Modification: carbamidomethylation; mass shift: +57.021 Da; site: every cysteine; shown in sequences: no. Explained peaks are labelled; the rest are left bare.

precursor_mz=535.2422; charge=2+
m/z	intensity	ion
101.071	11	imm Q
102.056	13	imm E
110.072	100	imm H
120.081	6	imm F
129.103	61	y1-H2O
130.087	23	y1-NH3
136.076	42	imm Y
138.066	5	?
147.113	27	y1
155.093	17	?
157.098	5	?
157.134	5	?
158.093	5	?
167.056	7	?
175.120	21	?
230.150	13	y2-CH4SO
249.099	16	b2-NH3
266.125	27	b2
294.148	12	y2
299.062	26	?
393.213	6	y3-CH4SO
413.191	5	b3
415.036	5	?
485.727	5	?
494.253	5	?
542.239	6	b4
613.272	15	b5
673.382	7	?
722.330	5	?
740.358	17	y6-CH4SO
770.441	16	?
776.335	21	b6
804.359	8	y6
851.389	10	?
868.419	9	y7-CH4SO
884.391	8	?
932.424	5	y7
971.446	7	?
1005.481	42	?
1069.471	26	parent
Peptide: HQFEAYM(ox)K
Reliability: 99%
Competing matches: n/a
Mods: oxidation on M7 | Elemental formula: C48H68N12O14S | Theoretical neutral mass: 1068.4699 Da | Intensity explained: 70% | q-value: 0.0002 | Protein's organism: Trypanosoma brucei | Observed mass: 1068.470 Da | Order taken from the database: none

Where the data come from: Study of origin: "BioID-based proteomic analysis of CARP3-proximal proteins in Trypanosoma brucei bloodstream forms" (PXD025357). Sample from Trypanosoma brucei. Recorded for this sample: material: cells; time: bloodstream form. The proteins underwent trypsin digestion. Data were collected on Q Exactive. Fragment peaks have been charge-reduced to 1+ wherever their charge could be determined.